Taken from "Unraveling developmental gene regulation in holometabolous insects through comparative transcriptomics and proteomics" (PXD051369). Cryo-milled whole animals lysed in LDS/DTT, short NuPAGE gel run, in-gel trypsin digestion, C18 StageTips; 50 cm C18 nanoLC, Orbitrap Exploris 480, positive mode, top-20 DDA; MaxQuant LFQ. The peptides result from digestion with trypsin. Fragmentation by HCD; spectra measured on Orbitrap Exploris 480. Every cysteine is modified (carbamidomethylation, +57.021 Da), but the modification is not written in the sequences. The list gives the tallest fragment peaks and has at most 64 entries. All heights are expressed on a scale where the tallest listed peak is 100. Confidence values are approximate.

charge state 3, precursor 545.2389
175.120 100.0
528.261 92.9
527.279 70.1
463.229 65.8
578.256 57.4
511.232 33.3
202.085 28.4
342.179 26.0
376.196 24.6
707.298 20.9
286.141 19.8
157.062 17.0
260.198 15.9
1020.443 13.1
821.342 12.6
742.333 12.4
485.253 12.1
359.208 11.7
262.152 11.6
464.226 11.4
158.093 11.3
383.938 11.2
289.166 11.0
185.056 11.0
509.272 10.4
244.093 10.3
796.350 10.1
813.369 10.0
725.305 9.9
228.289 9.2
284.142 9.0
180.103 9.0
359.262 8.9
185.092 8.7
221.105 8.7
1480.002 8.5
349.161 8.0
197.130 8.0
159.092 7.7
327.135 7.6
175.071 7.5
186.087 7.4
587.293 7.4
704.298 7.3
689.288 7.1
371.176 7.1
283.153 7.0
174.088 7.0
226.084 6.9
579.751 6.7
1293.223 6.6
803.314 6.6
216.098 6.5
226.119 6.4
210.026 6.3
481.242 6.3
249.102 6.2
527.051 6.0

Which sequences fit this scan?
SNFQHGAANEDSSNR, firm, 99%

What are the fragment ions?
| m/z | ion |
|---|---|
| 175.120 | y1 |
| 463.229 | y4 |
| 578.256 | y5 |
| 202.085 | b2 |
| 376.196 | y3 |
| 707.298 | y6 |
| 157.062 | SS-H2O internal |
| 1020.443 | y10 |
| 821.342 | y7 |
| 742.333 | b7 |
| 158.093 | y1-NH3 |
| 289.166 | y2 |
| 185.056 | b2-NH3 |
| 244.093 | NE internal |
| 796.350 | b8-NH3 |
| 813.369 | b8 |
| 725.305 | b7-NH3 |
| 175.071 | SS internal |
| 186.087 | AN internal |
| 689.288 | y6-H2O |
| 174.088 | a2 |
| 226.084 | NE-H2O internal |
| 216.098 | NE-CO internal |

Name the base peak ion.
The peak at m/z 175.120 is assigned to y1, which represents the last residue (R), charge 1+.

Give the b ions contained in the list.
b2, b7 and b8.